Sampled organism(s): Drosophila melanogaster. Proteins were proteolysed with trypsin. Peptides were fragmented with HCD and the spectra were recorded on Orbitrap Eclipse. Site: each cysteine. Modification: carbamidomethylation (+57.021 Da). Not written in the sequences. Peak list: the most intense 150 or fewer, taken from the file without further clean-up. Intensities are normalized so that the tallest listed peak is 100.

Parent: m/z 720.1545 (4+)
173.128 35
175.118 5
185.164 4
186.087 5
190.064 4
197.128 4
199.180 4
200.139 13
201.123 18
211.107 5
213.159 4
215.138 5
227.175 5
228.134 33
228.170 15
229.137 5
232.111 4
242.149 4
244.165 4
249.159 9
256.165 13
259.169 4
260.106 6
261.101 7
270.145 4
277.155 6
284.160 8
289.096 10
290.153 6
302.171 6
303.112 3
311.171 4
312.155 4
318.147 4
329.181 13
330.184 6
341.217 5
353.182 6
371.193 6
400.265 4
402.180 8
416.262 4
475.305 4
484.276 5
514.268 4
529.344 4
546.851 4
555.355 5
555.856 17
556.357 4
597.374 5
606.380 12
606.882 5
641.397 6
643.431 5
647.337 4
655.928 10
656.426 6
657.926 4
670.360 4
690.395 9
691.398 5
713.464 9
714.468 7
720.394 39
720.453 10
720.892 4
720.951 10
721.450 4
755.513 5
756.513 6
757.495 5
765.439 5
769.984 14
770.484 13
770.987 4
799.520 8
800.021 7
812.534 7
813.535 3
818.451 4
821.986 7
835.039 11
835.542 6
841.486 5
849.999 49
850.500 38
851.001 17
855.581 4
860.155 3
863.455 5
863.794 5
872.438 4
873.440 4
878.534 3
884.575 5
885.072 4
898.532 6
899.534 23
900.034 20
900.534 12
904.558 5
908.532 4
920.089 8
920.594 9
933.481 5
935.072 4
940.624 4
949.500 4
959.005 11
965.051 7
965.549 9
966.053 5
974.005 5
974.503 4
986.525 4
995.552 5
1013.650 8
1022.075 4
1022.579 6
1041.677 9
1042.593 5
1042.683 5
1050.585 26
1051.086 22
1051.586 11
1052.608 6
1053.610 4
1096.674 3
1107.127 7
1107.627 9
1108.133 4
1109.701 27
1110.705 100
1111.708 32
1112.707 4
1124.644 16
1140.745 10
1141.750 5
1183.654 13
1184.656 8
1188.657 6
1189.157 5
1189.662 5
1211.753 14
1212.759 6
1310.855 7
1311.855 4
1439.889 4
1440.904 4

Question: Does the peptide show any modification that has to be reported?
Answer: The answer is no.

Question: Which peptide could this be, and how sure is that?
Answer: SLTSIYLGNMVCVEGIVTKVSLIRPK
Match confidence: 99%

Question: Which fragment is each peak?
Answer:
- 173.128: a2+
- 201.123: b2+
- 244.165: y2+
- 284.160: b3-H2O+
- 302.171: b3+
- 303.112: int GNM
- 371.193: b4-H2O+
- 400.265: y3+
- 402.180: int GNMV
- 484.276: b5-H2O+
- 647.337: b6-H2O+
- 655.928: y12++
- 656.426: y12++ isotope
- 713.464: y6+
- 714.468: y6+ isotope
- 769.984: y14++
- 770.484: y14++ isotope
- 770.987: y14++ 2nd isotope
- 812.534: y7+
- 813.535: y7+ isotope
- 841.486: y15-NH3++
- 849.999: y15++
- 850.500: y15++ isotope
- 851.001: y15++ 2nd isotope
- 899.534: y16++
- 900.034: y16++ isotope
- 900.534: y16++ 2nd isotope
- 940.624: y8+
- 949.500: b9+
- 965.051: y17++
- 965.549: y17++ isotope
- 966.053: y17++ 2nd isotope
- 1022.075: y18++
- 1022.579: y18++ isotope
- 1041.677: y9+
- 1042.683: y9+ isotope
- 1050.585: y19++
- 1051.086: y19++ isotope
- 1051.586: y19++ 2nd isotope
- 1107.127: y20++
- 1107.627: y20++ isotope
- 1108.133: y20++ 2nd isotope
- 1140.745: y10+
- 1141.750: y10+ isotope
- 1188.657: y21++
- 1189.157: y21++ isotope
- 1189.662: y21++ 2nd isotope
- 1310.855: y12+
- 1311.855: y12+ isotope
- 1439.889: y13+
- 1440.904: y13+ isotope

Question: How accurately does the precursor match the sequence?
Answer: Error +0.7 ppm vs. calculated m/z 720.1540.

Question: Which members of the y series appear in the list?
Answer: y2, y3, y6, y7, y8, y9, y10, y12, y13, y14, y15, y16, y17, y18, y19, y20 and y21.